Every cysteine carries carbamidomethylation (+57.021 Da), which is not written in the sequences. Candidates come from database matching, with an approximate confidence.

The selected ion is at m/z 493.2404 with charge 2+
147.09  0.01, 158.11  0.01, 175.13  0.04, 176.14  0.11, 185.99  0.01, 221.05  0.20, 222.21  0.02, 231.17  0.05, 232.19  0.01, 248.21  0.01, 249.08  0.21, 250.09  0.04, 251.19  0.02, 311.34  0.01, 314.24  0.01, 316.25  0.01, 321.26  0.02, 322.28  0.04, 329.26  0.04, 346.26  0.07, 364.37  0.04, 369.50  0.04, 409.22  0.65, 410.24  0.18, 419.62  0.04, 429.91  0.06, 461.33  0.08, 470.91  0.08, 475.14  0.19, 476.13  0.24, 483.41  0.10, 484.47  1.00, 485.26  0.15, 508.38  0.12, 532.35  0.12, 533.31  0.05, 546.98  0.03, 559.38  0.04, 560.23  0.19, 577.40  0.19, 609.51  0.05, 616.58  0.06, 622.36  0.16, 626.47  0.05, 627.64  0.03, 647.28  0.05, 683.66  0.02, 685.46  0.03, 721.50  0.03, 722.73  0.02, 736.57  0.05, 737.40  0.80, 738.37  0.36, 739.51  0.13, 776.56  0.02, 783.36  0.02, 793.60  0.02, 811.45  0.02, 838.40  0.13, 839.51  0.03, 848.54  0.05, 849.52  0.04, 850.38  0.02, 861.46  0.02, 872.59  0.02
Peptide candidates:
- FTDNVSFR | very strong, 99%
Calculated mass: 984.4665 Da; Explained intensity: 66%; Cleavages seen: 7 of 7
Peaks accounted for: y1 at 175.13; a2 at 221.05; b2-H2O at 231.17; b2 at 249.08; y2 at 322.28; b3-H2O at 346.26; y3 at 409.22; y3 M+1 at 410.24; precursor-H2O²⁺ at 484.47; y4 at 508.38; b5-H2O at 559.38; b5-NH3 at 560.23; b5 at 577.40; y5 at 622.36; b6-NH3 at 647.28; y6 at 737.40; y6 M+1 at 738.37; y7 at 838.40; y7 M+1 at 839.51

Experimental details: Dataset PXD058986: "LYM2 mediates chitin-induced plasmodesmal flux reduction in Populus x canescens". The biological material was derived from Populus tremula x Populus alba. The study asks whether poplar LYM2 paralogs and PcLYM2-2 splice variants are made as proteins and bind chitin. Leaf protein extracts of soil-grown grey poplar were enriched on chitin magnetic beads, and the pull-downs were separated by SDS-PAGE, digested in-gel and analysed by LC-MS/MS; there is no control group. Experimental condition: strain: INRA 717-1B4; material: leaf; extract: chitin bead affinity pull-down, SDS-PAGE gel slice in-gel tryptic digest. Proteolytic enzyme: trypsin. Instrument used: LTQ Orbitrap Velos. MS2 resolution: low (0.5 m/z tolerance).